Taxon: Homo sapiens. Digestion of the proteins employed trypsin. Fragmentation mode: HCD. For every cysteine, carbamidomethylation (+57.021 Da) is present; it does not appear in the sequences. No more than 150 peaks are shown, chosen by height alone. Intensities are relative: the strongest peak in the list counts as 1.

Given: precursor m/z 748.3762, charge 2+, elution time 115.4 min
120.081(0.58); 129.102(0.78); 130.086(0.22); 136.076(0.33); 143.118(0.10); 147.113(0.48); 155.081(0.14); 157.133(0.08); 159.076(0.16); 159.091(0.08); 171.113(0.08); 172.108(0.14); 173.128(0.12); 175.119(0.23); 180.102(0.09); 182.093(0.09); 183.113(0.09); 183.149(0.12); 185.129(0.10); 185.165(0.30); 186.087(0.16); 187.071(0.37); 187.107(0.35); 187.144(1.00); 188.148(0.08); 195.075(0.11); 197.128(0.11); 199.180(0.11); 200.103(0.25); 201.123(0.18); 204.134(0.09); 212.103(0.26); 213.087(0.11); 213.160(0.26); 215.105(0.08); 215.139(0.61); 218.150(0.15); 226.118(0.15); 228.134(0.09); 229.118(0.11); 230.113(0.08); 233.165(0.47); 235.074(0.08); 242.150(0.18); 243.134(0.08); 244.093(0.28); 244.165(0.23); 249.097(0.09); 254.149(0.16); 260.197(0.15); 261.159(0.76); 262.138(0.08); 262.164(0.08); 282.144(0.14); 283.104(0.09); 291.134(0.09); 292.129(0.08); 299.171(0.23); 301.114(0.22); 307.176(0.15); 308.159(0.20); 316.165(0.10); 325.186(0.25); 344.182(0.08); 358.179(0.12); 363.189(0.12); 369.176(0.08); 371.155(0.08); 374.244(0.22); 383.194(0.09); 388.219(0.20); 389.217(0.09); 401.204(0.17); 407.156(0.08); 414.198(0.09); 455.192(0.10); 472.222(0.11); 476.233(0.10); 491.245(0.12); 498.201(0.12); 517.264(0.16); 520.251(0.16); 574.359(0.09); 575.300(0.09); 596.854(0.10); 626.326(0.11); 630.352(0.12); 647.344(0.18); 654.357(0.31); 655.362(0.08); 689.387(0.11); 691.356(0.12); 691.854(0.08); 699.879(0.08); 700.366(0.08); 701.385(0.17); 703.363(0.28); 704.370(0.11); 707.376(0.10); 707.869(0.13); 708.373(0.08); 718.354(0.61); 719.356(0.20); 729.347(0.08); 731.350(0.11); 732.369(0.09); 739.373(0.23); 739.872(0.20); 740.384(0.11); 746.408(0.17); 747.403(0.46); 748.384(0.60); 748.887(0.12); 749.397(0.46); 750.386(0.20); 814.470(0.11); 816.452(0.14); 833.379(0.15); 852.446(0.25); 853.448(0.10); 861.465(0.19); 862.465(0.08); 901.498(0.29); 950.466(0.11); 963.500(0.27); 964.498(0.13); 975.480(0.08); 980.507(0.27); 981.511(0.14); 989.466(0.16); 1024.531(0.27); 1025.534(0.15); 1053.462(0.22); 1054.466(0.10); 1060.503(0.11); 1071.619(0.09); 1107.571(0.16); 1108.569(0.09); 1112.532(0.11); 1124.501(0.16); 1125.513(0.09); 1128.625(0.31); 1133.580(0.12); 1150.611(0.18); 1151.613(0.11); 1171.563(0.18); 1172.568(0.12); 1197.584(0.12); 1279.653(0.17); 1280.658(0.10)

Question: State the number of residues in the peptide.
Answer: Peptide length = 13 residues.

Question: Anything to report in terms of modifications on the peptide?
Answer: Yes, the peptide bears oxidation on M4.

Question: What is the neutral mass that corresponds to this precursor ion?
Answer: From (m/z − 1.00728) × 2 we get 1494.738 Da.

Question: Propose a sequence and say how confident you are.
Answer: {"NPLM(+15.99)YLTGVQTDK": "near certain, 99%"}

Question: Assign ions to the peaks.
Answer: 129.102 = y1-H2O, 130.086 = y1-NH3, 136.076 = Y immonium, 147.113 = y1, 195.075 = b2-NH3, 212.103 = b2, 262.138 = y2, 307.176 = b3-H2O, 308.159 = b3-NH3, 325.186 = b3, 363.189 = y3, 455.192 = b4-NH3, 472.222 = b4, 491.245 = y4, 691.356 = y12²⁺, 691.854 = y12²⁺+i, 731.350 = b6-NH3, 739.373 = prec-H2O²⁺, 739.872 = prec-H2O²⁺+i, 861.465 = y8, 862.465 = y8+i, 1024.531 = y9, 1025.534 = y9+i, 1107.571 = y10-CH4SO, 1108.569 = y10-CH4SO+i, 1171.563 = y10, 1172.568 = y10+i

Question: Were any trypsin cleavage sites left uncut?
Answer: It has none.